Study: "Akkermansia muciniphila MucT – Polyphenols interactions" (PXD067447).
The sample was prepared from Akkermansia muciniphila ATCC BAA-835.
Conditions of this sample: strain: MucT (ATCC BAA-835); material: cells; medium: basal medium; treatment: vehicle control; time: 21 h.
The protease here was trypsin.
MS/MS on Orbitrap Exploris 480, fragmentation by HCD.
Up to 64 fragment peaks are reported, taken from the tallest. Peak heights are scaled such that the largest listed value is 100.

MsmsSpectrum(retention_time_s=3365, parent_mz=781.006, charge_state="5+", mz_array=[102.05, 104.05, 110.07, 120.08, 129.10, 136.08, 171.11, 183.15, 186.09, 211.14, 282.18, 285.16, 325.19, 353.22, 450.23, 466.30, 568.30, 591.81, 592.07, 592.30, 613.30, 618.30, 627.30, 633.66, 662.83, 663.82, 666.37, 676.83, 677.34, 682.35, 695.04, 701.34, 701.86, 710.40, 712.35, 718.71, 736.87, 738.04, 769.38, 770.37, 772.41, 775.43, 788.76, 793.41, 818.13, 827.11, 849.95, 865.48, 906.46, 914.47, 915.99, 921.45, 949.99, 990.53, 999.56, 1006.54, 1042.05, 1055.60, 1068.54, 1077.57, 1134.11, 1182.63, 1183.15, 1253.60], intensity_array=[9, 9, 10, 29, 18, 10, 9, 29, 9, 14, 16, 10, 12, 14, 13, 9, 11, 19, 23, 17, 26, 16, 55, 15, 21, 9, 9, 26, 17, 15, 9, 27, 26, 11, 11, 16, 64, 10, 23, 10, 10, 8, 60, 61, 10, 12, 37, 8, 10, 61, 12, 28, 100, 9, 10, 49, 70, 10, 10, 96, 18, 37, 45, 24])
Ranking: {"GPSADLHSGVFGGAVANPIAALAEIIASFHDEEGRVAVR": "90%"}
Modifications: none
Matched intensity: 71%
Bond coverage: 15 of 38
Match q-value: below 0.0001
Protein's organism: Akkermansia muciniphila
Peak annotations: [(102.05, "immonium E"), (110.07, "immonium H"), (120.08, "immonium F"), (171.11, "int AV"), (183.15, "int PI-CO"), (186.09, "int AN"), (211.14, "int PI"), (282.18, "int PIA"), (285.16, "int VAN"), (325.19, "int NPI"), (353.22, "int PIAA"), (466.30, "int PIAAL"), (618.30, "b14-H2O++"), (627.30, "b14++"), (633.66, "y17+++"), (676.83, "b15++"), (695.04, "y19+++"), (701.34, "y12++"), (712.35, "b16++"), (718.71, "y20+++"), (736.87, "y13++"), (769.38, "b17++"), (788.76, "y22+++"), (793.41, "y14++"), (849.95, "y15++"), (914.47, "y16++"), (921.45, "b10"), (949.99, "y17++"), (1006.54, "y18++"), (1042.05, "y19++"), (1077.57, "y20++"), (1134.11, "y21++"), (1182.63, "y22++"), (1253.60, "b14")]